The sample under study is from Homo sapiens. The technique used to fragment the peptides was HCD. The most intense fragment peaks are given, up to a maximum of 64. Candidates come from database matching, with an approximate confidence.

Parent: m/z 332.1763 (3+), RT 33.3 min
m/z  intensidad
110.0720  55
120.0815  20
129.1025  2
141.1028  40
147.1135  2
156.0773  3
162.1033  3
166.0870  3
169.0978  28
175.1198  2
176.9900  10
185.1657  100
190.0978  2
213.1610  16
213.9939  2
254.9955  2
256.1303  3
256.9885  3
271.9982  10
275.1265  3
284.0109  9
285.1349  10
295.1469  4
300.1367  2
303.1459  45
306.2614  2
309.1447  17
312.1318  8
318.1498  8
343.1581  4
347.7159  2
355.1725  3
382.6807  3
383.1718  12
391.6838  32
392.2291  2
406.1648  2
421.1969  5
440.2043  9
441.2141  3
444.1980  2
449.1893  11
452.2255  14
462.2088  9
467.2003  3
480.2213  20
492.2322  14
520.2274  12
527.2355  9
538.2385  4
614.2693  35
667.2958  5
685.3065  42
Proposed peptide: IVPASSHHF 0.99
Elemental formula: C46H67N13O12
Theoretical neutral mass: 993.5032 Da
Error: +3.9 ppm
From protein: Leucine-rich repeat and fibronectin type-III domain-containing protein 4 (LRFN4, Q6PJG9)
Position in protein: 451-459
Taxon: Homo sapiens
Neutral mass: 993.507 Da
Ion assignments: imm. H (110.0720), imm. F (120.0815), int. PA-CO (141.1028), y1 (166.0870), int. PA (169.0978), a2 (185.1657), b2 (213.1610), int. PAS (256.1303), int. HH (275.1265), y2-H2O (285.1349), y2 (303.1459), int. SSH (312.1318), y6^2 (343.1581), y7-H2O^2 (382.6807), y7^2 (391.6838), y3 (440.2043), y8^2 (441.2141), int. SSHH (449.1893), int. PASSH (480.2213), y4 (527.2355), y5 (614.2693), y6-H2O (667.2958), y6 (685.3065)